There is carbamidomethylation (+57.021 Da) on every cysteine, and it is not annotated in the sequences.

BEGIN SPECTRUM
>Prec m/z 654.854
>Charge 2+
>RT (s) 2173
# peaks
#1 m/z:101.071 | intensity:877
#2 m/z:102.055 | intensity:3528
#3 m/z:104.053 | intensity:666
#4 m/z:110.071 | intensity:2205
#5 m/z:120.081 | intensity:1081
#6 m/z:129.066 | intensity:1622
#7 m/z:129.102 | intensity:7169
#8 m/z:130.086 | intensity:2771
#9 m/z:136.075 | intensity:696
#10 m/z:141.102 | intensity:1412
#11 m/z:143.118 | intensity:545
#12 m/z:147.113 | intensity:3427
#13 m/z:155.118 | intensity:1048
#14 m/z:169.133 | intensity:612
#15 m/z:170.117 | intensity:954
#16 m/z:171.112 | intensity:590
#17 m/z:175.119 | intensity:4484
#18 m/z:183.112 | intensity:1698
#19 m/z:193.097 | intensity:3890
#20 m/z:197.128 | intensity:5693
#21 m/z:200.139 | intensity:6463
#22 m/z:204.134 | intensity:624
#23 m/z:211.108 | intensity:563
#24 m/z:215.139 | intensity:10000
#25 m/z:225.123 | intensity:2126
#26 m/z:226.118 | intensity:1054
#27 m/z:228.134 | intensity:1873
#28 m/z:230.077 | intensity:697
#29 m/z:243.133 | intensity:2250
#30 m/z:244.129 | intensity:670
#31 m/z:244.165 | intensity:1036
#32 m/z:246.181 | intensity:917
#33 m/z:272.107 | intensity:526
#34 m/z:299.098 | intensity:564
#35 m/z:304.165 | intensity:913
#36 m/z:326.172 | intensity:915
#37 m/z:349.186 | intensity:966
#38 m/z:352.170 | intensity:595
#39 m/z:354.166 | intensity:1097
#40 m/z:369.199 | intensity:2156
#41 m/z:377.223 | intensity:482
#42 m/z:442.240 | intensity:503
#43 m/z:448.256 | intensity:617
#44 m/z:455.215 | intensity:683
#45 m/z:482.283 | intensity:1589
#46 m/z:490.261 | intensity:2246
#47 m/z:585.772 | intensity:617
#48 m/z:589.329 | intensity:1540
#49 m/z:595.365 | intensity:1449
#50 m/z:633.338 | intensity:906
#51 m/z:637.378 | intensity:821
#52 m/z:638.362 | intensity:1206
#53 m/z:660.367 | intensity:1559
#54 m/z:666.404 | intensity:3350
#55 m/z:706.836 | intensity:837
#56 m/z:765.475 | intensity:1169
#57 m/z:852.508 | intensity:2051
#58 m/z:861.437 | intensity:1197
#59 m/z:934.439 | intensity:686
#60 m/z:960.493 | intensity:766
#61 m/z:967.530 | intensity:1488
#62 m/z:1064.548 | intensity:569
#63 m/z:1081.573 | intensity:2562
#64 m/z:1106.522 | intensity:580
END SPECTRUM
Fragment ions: 175.119 [y1]; 369.199 [y3]; 482.283 [y4]; 595.365 [y5]; 666.404 [y6]; 765.475 [y7]; 852.508 [y8]; 967.530 [y9]; 1081.573 [y10]; 228.134 [b2]; 352.170 [y3-NH3]; 1064.548 [y10-NH3]; 211.108 [b2-NH3]; 200.139 [a2]; 110.071 [imm(H)]
Suggested sequence: NLNDSVALIGHR
Certainty: 0.99
Modifications: none | Calculated monoisotopic mass: 1307.6946 Da | Share of listed intensity explained: 29% | Cleavages seen: 9 of 11 | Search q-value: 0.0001 | Protein: Propionate kinase (tdcD, Q8XAF1) | Location: 75-86 | Protein's organism: Escherichia coli | Precursor neutral mass: 1307.693 Da | Order not shown by the fragments: N1-L2, G10-H11

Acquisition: Sample organism: Escherichia coli. Digest: trypsin. The mass spectrometer used was Q Exactive, with HCD as the fragmentation method.